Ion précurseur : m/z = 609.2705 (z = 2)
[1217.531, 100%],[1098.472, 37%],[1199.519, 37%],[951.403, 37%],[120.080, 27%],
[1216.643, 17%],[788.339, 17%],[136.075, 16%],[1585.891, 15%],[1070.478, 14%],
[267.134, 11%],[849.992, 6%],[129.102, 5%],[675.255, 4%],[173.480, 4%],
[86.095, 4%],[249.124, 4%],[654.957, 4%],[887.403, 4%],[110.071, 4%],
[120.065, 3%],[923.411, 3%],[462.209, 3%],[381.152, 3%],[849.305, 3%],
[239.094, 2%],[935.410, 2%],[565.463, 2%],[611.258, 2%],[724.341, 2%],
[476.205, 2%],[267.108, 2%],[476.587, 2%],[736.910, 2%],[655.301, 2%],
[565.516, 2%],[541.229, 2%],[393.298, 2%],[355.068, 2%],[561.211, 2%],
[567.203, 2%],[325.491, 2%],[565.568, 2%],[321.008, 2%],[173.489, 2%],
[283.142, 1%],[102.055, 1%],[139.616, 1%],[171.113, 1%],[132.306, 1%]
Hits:
#1 FM[+15.9949]HENLYFT	0.99
PTMs: oxidation on M2 | Molecular formula: C57H76N12O16S | Calculated monoisotopic mass: 1216.5223 Da | Mass error: +3.4 ppm | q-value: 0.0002 | Protein: DDB1- and CUL4-associated factor 4 (DCAF4, Q8WV16) | Residues: 215-223 | Stretches of unproven order: F1-E4
Marked peaks:
y1	120.065
y2	267.134
b4	561.211
b5	675.255
b6	788.339
b7	951.403
b7²⁺	476.205
b8	1098.472
y1-H2O	102.055
y2-H2O	249.124
b5-CH4SO	611.258
b6-CH4SO	724.341
b7-CH4SO	887.403
b8-NH3²⁺	541.229
a7	923.411
a8	1070.478
p	1217.531
internal HE	267.108
internal HEN	381.152
immonium L/I	86.095
immonium H	110.071
immonium F	120.080
immonium Y	136.075

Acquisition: The origin of the sample is Homo sapiens. These peptides were analyzed without prior protease digestion. Data were collected on Orbitrap Fusion.